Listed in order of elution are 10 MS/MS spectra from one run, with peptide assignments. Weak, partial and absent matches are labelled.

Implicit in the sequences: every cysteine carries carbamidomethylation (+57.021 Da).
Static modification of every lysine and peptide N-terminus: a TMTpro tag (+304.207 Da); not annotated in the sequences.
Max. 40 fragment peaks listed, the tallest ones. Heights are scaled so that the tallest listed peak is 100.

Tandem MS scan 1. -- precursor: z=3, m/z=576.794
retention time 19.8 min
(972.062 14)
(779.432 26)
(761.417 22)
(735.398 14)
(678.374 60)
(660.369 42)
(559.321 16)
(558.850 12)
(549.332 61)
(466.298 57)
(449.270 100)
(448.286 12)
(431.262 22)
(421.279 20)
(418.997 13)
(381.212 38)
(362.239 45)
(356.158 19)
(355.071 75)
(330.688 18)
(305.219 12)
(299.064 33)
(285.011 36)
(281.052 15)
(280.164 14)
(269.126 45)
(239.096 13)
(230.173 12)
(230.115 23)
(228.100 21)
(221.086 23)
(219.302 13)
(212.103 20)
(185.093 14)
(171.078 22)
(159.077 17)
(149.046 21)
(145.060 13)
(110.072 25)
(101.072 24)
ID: not identified

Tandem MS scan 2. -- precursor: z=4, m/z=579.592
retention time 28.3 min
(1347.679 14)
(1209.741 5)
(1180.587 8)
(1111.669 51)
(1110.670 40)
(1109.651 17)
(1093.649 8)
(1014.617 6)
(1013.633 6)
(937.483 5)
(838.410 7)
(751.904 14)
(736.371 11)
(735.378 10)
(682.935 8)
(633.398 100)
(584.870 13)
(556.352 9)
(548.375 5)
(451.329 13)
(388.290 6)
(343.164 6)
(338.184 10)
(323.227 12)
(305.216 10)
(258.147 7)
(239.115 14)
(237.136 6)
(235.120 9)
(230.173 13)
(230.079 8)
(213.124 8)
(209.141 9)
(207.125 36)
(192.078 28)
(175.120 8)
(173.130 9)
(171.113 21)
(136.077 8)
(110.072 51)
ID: unidentified

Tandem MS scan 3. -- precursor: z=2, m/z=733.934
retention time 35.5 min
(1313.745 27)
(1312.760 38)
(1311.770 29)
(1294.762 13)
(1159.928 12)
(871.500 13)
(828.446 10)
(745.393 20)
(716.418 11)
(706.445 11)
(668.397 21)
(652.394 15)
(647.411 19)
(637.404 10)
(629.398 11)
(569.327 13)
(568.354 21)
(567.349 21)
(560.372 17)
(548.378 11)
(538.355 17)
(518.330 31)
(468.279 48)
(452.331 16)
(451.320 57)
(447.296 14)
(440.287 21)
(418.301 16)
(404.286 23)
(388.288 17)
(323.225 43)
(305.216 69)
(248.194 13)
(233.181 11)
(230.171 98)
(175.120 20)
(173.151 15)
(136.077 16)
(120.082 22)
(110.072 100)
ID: YVTFNSK
ID confidence: 0.85
Runners-up: something unlisted (confidence 0.15)
Modified residues: only the fixed ones | Theoretical neutral mass: 1465.8426 Da | Backbone bonds with an ion: 6 of 6
Annotation:
(1313.745 27) <unknown>
(1312.760 38) <unknown>
(1311.770 29) <unknown>
(1294.762 13) <unknown>
(1159.928 12) <unknown>
(871.500 13) <unknown>
(828.446 10) <unknown>
(745.393 20) <unknown>
(716.418 11) <unknown>
(706.445 11) <unknown>
(668.397 21) <b3>
(652.394 15) <y3>
(647.411 19) <unknown>
(637.404 10) <unknown>
(629.398 11) <unknown>
(569.327 13) <unknown>
(568.354 21) <unknown>
(567.349 21) <b2>
(560.372 17) <unknown>
(548.378 11) <unknown>
(538.355 17) <y2>
(518.330 31) <unknown>
(468.279 48) <b1>
(452.331 16) <unknown>
(451.320 57) <y1>
(447.296 14) <unknown>
(440.287 21) <a1>
(418.301 16) <unknown>
(404.286 23) <unknown>
(388.288 17) <unknown>
(323.225 43) <unknown>
(305.216 69) <cleaved tag>
(248.194 13) <unknown>
(233.181 11) <unknown>
(230.171 98) <unknown>
(175.120 20) <unknown>
(173.151 15) <unknown>
(136.077 16) <immonium Y>
(120.082 22) <immonium F>
(110.072 100) <unknown>

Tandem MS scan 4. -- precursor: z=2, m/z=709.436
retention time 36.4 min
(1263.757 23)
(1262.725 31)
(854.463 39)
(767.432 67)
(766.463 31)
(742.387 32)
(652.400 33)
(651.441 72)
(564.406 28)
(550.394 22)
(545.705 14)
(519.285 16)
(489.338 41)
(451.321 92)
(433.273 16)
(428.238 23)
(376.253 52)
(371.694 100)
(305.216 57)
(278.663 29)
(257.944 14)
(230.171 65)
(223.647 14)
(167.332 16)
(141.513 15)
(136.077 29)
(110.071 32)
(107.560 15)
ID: IYADSLK
ID confidence: 0.60
Runners-up: something unlisted (confidence 0.40)
Annotation:
(1263.757 23) <unknown>
(1262.725 31) <unknown>
(854.463 39) <b5>
(767.432 67) <b4>
(766.463 31) <y4>
(742.387 32) <unknown>
(652.400 33) <b3>
(651.441 72) <y3>
(564.406 28) <y2>
(550.394 22) <unknown>
(545.705 14) <unknown>
(519.285 16) <unknown>
(489.338 41) <unknown>
(451.321 92) <y1>
(433.273 16) <unknown>
(428.238 23) <unknown>
(376.253 52) <unknown>
(371.694 100) <unknown>
(305.216 57) <cleaved tag>
(278.663 29) <unknown>
(257.944 14) <unknown>
(230.171 65) <unknown>
(223.647 14) <unknown>
(167.332 16) <unknown>
(141.513 15) <unknown>
(136.077 29) <immonium Y>
(110.071 32) <unknown>
(107.560 15) <unknown>

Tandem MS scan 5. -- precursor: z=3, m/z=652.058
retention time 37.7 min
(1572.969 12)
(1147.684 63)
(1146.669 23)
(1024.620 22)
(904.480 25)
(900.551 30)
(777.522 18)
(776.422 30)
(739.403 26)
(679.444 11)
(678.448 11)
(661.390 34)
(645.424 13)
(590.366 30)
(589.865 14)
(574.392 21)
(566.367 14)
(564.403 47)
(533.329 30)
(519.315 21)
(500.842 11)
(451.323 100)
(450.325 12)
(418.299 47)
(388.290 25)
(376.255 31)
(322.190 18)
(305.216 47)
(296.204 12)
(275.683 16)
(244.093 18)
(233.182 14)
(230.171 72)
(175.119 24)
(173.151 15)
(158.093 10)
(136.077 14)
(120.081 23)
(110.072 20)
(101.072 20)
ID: unassigned

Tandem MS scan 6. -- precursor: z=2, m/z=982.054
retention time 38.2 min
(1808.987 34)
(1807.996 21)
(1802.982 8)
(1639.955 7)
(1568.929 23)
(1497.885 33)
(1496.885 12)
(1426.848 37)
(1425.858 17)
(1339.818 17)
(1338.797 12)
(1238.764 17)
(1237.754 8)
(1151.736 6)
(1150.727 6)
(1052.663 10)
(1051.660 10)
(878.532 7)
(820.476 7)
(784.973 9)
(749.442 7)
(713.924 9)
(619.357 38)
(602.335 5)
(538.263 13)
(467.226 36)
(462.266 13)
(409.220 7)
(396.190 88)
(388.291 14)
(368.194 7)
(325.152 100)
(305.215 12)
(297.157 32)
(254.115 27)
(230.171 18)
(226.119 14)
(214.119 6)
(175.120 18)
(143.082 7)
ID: AKLMTANSPEVHG
ID confidence: 0.50
Runners-up: something unlisted (confidence 0.50)
Annotation:
(1808.987 34) <unknown>
(1807.996 21) <unknown>
(1802.982 8) <unknown>
(1639.955 7) <unknown>
(1568.929 23) <unknown>
(1497.885 33) <unknown>
(1496.885 12) <unknown>
(1426.848 37) <unknown>
(1425.858 17) <b8>
(1339.818 17) <unknown>
(1338.797 12) <b7>
(1238.764 17) <unknown>
(1237.754 8) <unknown>
(1151.736 6) <unknown>
(1150.727 6) <unknown>
(1052.663 10) <b4>
(1051.660 10) <unknown>
(878.532 7) <unknown>
(820.476 7) <unknown>
(784.973 9) <unknown>
(749.442 7) <unknown>
(713.924 9) <unknown>
(619.357 38) <unknown>
(602.335 5) <unknown>
(538.263 13) <y5>
(467.226 36) <unknown>
(462.266 13) <unknown>
(409.220 7) <unknown>
(396.190 88) <unknown>
(388.291 14) <unknown>
(368.194 7) <unknown>
(325.152 100) <unknown>
(305.215 12) <cleaved tag>
(297.157 32) <unknown>
(254.115 27) <unknown>
(230.171 18) <unknown>
(226.119 14) <unknown>
(214.119 6) <unknown>
(175.120 18) <unknown>
(143.082 7) <unknown>

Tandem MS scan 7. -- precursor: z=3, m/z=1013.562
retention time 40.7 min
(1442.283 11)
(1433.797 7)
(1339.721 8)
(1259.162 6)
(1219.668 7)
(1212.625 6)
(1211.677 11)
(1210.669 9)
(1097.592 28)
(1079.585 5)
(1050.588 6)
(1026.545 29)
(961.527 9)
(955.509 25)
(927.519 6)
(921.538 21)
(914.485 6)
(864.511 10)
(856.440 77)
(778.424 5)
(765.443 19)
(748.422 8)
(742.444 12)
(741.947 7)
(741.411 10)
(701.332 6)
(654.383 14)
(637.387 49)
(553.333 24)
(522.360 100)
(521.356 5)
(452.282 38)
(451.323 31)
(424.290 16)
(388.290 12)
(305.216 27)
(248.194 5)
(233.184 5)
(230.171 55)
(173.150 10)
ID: no confident match
A peptide near this m/z would explain some peaks: FTTSDVAAIETDKEGVQNAK, 3+, precursor 1012.90. Ions: y1 at 451.323, y2 at 522.360, b2 at 553.333, b4 at 741.411, b5 at 856.440, b6 at 955.509, b7 at 1026.545, b9 at 1210.669

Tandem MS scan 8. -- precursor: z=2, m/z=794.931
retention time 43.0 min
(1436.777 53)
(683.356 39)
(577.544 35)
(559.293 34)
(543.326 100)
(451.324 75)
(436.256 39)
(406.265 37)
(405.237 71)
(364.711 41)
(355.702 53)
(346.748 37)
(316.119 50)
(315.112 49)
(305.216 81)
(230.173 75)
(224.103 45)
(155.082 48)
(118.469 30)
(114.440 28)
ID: unassigned

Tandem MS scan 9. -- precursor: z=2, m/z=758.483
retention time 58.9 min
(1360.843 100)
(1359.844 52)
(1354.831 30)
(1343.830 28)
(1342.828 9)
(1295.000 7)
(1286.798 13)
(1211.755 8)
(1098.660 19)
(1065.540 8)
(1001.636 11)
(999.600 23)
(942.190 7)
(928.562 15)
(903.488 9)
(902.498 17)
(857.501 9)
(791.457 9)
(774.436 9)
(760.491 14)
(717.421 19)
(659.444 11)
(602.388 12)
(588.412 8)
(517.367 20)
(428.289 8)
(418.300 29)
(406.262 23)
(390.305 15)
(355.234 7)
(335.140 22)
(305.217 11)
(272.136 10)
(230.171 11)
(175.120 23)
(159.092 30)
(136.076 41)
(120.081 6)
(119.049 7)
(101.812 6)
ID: IVASFSKR
ID confidence: 0.60
Runners-up: something unlisted (confidence 0.40)
Annotation:
(1360.843 100) <unknown>
(1359.844 52) <unknown>
(1354.831 30) <unknown>
(1343.830 28) <unknown>
(1342.828 9) <unknown>
(1295.000 7) <unknown>
(1286.798 13) <unknown>
(1211.755 8) <unknown>
(1098.660 19) <y7>
(1065.540 8) <unknown>
(1001.636 11) <unknown>
(999.600 23) <y6>
(942.190 7) <unknown>
(928.562 15) <y5>
(903.488 9) <unknown>
(902.498 17) <unknown>
(857.501 9) <unknown>
(791.457 9) <unknown>
(774.436 9) <unknown>
(760.491 14) <unknown>
(717.421 19) <unknown>
(659.444 11) <unknown>
(602.388 12) <unknown>
(588.412 8) <b3>
(517.367 20) <b2>
(428.289 8) <unknown>
(418.300 29) <b1>
(406.262 23) <unknown>
(390.305 15) <a1>
(355.234 7) <unknown>
(335.140 22) <unknown>
(305.217 11) <cleaved tag>
(272.136 10) <unknown>
(230.171 11) <unknown>
(175.120 23) <y1>
(159.092 30) <unknown>
(136.076 41) <unknown>
(120.081 6) <immonium F>
(119.049 7) <unknown>
(101.812 6) <unknown>

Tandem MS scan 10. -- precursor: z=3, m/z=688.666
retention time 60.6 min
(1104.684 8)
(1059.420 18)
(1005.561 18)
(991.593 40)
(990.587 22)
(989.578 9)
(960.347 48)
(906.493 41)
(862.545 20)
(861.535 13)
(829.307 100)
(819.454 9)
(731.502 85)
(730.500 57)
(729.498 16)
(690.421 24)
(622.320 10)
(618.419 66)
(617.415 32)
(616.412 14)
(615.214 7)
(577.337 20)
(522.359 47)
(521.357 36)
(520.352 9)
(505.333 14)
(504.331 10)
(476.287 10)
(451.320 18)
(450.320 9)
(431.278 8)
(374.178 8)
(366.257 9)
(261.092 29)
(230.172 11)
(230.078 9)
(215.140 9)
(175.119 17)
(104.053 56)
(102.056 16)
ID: not identified

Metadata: organism=Mus musculus. Chronic restraint stress was used to model depression in mice, and proteins of the medial prefrontal cortex were compared between stressed and control mice by TMT-labelled quantitative proteomics. Differential proteins were analysed for functional enrichment, pointing to synaptic function, autophagy and Wnt2b/beta-catenin signalling. Conditions of this sample: material: medial prefrontal cortex. The digesting enzyme was trypsin. Instrument: Orbitrap Fusion Lumos.